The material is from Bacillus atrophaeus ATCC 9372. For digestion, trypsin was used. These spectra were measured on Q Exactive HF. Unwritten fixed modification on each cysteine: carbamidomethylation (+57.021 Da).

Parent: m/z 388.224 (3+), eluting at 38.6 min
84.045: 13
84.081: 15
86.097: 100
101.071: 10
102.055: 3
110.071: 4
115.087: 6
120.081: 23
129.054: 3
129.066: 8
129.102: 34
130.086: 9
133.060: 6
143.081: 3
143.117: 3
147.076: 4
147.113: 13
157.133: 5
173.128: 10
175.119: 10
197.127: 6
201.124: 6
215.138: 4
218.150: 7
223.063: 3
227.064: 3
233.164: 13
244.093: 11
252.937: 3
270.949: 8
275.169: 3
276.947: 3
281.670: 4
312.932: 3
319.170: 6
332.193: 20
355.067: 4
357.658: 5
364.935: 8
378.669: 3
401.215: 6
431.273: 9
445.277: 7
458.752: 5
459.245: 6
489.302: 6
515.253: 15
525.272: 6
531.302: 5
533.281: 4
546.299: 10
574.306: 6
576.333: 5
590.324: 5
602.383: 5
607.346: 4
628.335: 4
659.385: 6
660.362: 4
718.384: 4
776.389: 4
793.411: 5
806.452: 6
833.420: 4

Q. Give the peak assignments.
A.
y1 147.113
y2 218.150
y3 275.169
y4 332.193
y5 445.277
y8 793.411
b2 129.066
b6 590.324
b7 718.384
y1-H2O 129.102
y1-NH3 130.086
y2-NH3 201.124
y8-NH3 776.389
a2 101.071
imm(Q-NH3) 84.045
imm(K-NH3) 84.081
imm(L/I) 86.097

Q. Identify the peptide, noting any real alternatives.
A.
  AGLKGYQIGGAK - 99%

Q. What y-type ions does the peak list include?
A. y1, y2, y3, y4, y5 and y8.